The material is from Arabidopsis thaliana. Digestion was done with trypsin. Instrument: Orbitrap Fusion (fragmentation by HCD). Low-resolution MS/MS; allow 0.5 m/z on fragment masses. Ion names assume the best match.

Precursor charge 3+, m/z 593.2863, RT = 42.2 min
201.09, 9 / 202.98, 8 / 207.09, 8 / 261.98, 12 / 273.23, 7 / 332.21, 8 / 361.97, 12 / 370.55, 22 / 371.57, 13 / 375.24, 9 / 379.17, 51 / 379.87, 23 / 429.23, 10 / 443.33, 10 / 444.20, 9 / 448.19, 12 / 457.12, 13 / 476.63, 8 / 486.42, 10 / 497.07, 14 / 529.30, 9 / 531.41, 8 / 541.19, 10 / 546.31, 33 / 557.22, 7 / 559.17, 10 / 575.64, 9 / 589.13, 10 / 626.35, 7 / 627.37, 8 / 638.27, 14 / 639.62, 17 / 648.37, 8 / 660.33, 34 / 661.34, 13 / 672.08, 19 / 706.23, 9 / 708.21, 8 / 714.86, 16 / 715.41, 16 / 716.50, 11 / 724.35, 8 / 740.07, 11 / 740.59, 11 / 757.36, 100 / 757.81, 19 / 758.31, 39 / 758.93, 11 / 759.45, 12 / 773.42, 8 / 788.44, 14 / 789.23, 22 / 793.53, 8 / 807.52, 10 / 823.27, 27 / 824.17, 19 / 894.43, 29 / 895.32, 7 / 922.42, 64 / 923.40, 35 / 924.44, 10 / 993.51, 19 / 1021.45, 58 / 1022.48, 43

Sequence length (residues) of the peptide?
16 residues.

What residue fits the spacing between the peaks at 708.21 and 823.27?
The spacing comes out at 115.06. That corresponds to aspartate (D), residue mass 115.03.

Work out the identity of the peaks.
202.98 = b2, 375.24 = y3, 379.17 = y7++, 429.23 = y8++, 529.30 = y5-NH3, 546.31 = y5, 660.33 = y6, 661.34 = y6 iso1, 708.21 = b6, 714.86 = y13++, 757.36 = y7, 788.44 = y14++, 793.53 = b15-H2O++, 823.27 = b7, 922.42 = b8, 923.40 = b8 iso1, 1021.45 = b9, 1022.48 = b9 iso1

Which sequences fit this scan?
1) DSFSDRDVVPNGNISR, confident, 99%